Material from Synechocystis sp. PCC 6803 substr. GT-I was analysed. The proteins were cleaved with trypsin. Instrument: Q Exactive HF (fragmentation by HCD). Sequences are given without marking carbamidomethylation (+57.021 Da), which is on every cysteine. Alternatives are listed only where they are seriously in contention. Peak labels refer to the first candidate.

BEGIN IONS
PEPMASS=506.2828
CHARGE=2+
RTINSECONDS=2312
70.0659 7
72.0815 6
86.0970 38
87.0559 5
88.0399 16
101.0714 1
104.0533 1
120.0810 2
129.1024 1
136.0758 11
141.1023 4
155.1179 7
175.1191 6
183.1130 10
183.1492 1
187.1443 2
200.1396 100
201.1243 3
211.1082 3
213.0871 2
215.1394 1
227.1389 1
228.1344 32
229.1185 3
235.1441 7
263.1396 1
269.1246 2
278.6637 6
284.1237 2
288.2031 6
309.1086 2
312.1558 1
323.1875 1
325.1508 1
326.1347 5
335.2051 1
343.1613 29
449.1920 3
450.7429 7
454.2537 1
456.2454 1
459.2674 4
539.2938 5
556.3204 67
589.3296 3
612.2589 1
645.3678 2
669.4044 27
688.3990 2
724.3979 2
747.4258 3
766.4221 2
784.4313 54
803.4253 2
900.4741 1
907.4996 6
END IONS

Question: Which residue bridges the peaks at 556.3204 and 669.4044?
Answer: The spacing comes out at 113.0840. That corresponds to leucine or isoleucine (L/I), residue mass 113.0841.

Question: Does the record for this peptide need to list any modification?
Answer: No.

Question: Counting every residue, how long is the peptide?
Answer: The peptide is 9 residues long.

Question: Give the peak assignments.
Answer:
mz,ion
175.1191,y1
288.2031,y2
459.2674,y4
556.3204,y5
278.6637,y5^2
669.4044,y6
335.2051,y6^2
784.4313,y7
228.1344,b2
343.1613,b3
456.2454,b4
539.2938,y5-NH3
766.4221,y7-H2O
211.1082,b2-NH3
325.1508,b3-H2O
326.1347,b3-NH3
87.0559,a1
200.1396,a2
201.1243,internal ID-CO
229.1185,internal ID
269.1246,internal PGN
70.0659,imm. P
86.0970,imm. L/I
88.0399,imm. D

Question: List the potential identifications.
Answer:
1. NIDLPGNLR | 0.99

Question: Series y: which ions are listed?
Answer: y1, y2, y4, y5, y6 and y7.

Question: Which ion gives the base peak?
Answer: It is a2 at m/z 200.1396: the first 2 residues (NI), charge 1+, minus CO.